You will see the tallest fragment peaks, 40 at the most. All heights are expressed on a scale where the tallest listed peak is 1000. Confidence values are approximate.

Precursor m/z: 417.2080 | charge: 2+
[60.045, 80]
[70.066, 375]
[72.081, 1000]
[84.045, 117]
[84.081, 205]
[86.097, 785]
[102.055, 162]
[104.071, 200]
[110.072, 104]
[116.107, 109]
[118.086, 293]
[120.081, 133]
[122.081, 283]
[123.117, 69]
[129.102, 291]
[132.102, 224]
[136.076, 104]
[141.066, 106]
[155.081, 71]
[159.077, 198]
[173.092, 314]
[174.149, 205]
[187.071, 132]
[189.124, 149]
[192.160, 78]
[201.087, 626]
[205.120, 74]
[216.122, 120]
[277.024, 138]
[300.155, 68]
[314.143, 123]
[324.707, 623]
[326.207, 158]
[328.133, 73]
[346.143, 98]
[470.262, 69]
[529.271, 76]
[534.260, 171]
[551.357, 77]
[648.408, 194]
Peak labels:
118.09	y1
189.12	y2
534.26	y5
201.09	b2
300.16	b3
470.26	y5-CH4SO
173.09	a2
328.13	int PTM[+15.9949]-H2O
346.14	int PTM[+15.9949]
70.07	imm. P
72.08	imm. V
84.05	imm. E-H2O
102.06	imm. E
Best candidate: AEVPTM[+15.9949]AV
Confidence in the match: confident
Calculated monoisotopic mass: 832.4001 Da
Precursor mass error: +1.7 ppm
Share of listed intensity explained: 41%
Protein: DNA-directed RNA polymerases I and III subunit RPAC1 (POLR1C, O15160)
Species: Homo sapiens
Precursor neutral mass: 832.401 Da

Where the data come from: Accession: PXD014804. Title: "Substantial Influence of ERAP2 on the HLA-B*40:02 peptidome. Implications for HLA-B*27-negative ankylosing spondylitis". The sample was taken from Homo sapiens. Conditions of this sample: strain: HMy2.C1R transfected with HLA-B*40:02; material: B lymphoblastoid cells; extract: HLA class I-bound peptides (W6/32 immunoaffinity, acid elution). Measurement was carried out with no protease digestion. Instrument = Q Exactive; fragmentation = HCD.